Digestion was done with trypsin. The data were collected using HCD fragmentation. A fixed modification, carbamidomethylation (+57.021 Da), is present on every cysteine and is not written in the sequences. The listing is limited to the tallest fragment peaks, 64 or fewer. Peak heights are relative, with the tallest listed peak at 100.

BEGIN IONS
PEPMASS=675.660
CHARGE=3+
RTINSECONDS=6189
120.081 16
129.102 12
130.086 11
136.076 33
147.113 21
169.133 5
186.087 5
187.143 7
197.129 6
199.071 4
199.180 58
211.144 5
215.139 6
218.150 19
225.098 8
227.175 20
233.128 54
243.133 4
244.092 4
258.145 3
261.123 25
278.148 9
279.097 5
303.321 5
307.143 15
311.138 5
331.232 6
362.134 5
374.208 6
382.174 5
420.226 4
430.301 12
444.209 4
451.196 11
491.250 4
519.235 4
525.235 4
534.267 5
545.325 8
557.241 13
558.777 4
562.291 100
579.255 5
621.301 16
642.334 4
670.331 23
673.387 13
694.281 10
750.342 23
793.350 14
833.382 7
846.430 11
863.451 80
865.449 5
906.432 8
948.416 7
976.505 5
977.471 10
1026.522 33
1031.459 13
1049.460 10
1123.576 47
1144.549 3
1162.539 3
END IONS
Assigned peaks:
147.113 y1 +K
307.143 y2 +C
420.226 y3 +L
534.267 y4 +N
621.301 y5 +S
750.342 y6 +E
976.505 y8 +LL
225.098 b2 +SH
557.241 b5 +FNA
670.331 b6 +L
833.382 b7 +Y
948.416 b8 +D
1049.460 b9 +T
525.235 b9^2
1162.539 b10 +L
129.102 y1-18
130.086 y1-17
1031.459 b9-18
1144.549 b10-18
642.334 a6
444.209 int. LESN
120.081 immonium F
136.076 immonium Y
Candidate sequences: {"SHFNALYDTLLESNLCK": "99%"}
Mods: only the fixed ones | Monoisotopic mass: 2023.9673 Da | Neutral mass: 2023.958 Da | Residues whose order the peaks leave open: S1-H2, F3-A5